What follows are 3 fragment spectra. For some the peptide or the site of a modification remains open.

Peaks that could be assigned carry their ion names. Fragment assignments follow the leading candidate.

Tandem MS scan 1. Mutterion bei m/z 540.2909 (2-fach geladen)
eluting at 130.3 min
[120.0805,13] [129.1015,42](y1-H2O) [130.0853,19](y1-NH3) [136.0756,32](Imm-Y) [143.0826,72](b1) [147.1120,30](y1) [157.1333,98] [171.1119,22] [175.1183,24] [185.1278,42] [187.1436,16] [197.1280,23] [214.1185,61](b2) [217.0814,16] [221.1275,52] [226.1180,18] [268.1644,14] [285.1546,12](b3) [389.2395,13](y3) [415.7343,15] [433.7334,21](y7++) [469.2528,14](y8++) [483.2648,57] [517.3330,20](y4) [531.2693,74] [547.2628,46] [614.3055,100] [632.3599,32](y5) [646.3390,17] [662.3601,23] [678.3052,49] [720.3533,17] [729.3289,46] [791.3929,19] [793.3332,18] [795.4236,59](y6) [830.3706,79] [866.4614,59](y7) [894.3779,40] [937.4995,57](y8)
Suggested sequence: (+43.01)-VAAYDKLEK
Probability correct: 80%
Neutral mass: 1078.567 Da

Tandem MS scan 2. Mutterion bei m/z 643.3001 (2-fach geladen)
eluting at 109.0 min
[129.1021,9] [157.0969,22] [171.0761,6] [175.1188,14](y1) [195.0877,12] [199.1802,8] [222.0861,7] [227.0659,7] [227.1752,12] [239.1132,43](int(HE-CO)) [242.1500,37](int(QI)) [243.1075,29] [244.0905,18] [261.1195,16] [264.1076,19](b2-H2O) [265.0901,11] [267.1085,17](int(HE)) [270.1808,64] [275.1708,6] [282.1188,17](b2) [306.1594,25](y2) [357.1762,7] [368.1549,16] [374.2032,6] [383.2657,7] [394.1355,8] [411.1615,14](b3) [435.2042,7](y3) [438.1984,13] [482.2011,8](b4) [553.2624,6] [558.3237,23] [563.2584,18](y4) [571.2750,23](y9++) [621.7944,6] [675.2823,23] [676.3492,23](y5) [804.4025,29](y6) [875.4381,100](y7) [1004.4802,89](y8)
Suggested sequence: (+43.01)-THEAQIQEMR
Probability correct: 90%
Mass error: -1.9 ppm | Bond coverage: 9 of 9 | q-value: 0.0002 | Source protein: Myosin-9 (MYH9, P35579) | Protein positions: 1182-1191 | Taxon: Homo sapiens | Neutral mass: 1284.586 Da

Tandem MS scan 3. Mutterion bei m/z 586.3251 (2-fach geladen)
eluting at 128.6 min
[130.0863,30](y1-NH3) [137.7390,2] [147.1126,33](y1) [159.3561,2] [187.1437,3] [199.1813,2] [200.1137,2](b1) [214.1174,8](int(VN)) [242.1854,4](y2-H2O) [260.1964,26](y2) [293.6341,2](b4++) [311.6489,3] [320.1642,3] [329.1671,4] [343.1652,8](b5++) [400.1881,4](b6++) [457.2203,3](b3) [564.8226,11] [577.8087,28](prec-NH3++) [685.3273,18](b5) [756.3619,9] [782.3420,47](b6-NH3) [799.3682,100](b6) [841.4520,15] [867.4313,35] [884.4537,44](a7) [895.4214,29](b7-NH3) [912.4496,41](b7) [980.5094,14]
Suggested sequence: (+43.01)-REQEVNILK
Probability correct: 80%
Neutral mass: 1170.636 Da

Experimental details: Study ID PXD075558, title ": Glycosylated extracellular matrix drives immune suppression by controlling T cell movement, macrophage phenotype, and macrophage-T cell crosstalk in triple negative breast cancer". This one is from Homo sapiens. Proteins were subjected to digestion with trypsin. Instrument of acquisition: Q Exactive.